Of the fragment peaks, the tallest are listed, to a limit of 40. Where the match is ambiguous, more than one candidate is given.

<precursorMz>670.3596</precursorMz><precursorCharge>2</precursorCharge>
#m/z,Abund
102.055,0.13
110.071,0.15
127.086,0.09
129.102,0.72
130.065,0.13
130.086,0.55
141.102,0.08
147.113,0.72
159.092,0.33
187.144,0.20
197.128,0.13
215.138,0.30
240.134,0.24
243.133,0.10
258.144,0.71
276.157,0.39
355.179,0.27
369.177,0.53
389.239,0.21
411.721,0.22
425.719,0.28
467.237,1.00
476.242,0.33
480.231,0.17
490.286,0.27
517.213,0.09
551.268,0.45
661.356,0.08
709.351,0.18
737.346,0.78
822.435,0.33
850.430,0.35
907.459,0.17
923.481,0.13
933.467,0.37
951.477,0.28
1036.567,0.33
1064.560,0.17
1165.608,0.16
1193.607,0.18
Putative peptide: (cam)-RHEAWITLEK
Estimated confidence: 0.50
Next best: RH(cam)EAWITLEK, probability 0.20; another sequence or form, probability 0.30
The fragments leave the site open.
Interpreted peaks, assuming the first: b7-H2O++ (467.237) | b5+ (737.346) | y1-H2O+ (129.102) | y1+ (147.113) | y2-H2O+ (258.144) | y1-NH3+ (130.086) | b5++ (369.177) | b4+ (551.268) | y2+ (276.157) | b7-H2O+ (933.467) | b6+ (850.430) | a6+ (822.435) | W immonium (159.092) | b7++ (476.242) | a8+ (1036.567) | IT internal (215.138) | b7+ (951.477) | b6++ (425.719) | y4+ (490.286) | y3+ (389.239) | IT-CO internal (187.144) | a5+ (709.351) | b9+ (1193.607) | b8+ (1064.560) | b3+ (480.231) | a9+ (1165.608) | H immonium (110.071) | IT-H2O internal (197.128) | a7+ (923.481) | E immonium (102.055) | LE internal (243.133) | p-H2O++ (661.356)

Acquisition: The material is from Escherichia coli. Cleavage enzyme: trypsin. How were the spectra acquired? On Q Exactive, using HCD.